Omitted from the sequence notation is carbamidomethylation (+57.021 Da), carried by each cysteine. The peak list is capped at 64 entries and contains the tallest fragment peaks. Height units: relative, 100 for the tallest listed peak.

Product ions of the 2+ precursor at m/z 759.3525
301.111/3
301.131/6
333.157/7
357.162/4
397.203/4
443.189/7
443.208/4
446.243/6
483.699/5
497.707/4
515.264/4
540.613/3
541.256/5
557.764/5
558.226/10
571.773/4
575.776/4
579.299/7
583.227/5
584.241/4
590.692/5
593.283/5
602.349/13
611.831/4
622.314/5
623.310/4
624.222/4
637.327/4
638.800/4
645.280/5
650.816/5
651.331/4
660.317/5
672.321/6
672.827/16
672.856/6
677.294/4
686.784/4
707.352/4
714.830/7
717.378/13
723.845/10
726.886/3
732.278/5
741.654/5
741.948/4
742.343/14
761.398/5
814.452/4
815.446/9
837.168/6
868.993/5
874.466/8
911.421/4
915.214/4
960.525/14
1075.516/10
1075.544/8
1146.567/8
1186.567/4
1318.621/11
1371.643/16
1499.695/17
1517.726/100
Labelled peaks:
y(2) +WQ: 333.16
y(3) +L: 446.24
y(4) +R: 602.35
y(5) +D: 717.38
y(9): 1075.52
y(10) +A: 1146.57
y(12) +GD: 1318.62
y(13)(2+) +Q: 723.85
b(5): 443.19
b(6) +D: 558.23
b(12)(2+): 593.28
b(13) +W: 1371.64
y(12)-H2O(2+): 650.82
y(13)-H2O(2+): 714.83
Match: AQGDADSGVDRLWQ (99%)
Formula: C63H96N20O24; Error: -0.1 ppm; Backbone bonds with an ion: 10 of 13; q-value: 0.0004; Measured neutral mass: 1516.690 Da; Specificity: one end was not made by the enzyme; Residues whose order the peaks leave open: G3-D4, S7-V9

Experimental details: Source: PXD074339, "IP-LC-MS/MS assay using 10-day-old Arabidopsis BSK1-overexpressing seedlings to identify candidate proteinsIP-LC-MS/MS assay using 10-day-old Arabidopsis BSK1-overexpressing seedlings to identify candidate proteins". The sample under study is from Arabidopsis thaliana. Sample details: material: seedlings; time: 10 days; extract: anti-GFP immunoprecipitation. For digestion, trypsin was used. MS2 spectra: CID, acquired on timsTOF Pro.